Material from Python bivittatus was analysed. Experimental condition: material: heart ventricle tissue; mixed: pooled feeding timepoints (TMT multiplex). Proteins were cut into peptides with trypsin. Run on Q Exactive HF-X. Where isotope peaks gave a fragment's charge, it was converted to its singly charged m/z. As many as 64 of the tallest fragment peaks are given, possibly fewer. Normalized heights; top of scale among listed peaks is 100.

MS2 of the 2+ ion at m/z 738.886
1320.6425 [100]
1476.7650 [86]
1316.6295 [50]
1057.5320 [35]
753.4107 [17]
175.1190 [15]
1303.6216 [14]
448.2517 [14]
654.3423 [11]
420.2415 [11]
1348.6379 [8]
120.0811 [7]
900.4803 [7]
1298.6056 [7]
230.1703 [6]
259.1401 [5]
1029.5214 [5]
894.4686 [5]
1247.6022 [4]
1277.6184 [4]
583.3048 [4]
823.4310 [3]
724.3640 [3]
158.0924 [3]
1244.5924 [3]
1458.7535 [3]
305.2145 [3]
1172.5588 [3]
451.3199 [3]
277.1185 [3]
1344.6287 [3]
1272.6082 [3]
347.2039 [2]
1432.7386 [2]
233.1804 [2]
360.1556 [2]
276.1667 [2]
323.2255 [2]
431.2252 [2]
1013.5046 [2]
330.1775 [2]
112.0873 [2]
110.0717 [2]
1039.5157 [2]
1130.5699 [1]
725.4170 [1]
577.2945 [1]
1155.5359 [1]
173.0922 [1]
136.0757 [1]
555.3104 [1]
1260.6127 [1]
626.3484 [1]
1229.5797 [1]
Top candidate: [TMTpro]-DYAVFETATR
Conf.: high
Modified residues: a TMTpro tag on the N-terminus | Formula: C60[13C]7H102N14[15N]2O21 | Intensity explained: 52% | Backbone bonds with an ion: 9 of 9 | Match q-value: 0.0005 | Source protein: Isocitrate dehydrogenase [NAD] subunit, mitochondrial (IDH3G, A0A9F2KTH4) | Protein positions: 298-307 | Species: Python bivittatus | Precursor neutral mass: 1475.757 Da | Residues whose order the peaks leave open: none
Peak labels:
ion	m/z
immonium R-NH3	112.0873
immonium F	120.0811
immonium Y	136.0757
y1-NH3	158.0924
y1	175.1190
y2-NH3	259.1401
y2	276.1667
whole tag	305.2145
y3-NH3	330.1775
y3	347.2039
b1	420.2415
y4-NH3	431.2252
y4	448.2517
a2	555.3104
y5	577.2945
b2	583.3048
a3	626.3484
b3	654.3423
y6	724.3640
a4	725.4170
b4	753.4107
y7	823.4310
y8	894.4686
b5	900.4803
b6	1029.5214
y9-H2O	1039.5157
y9	1057.5320
b7	1130.5699
prec	1476.7650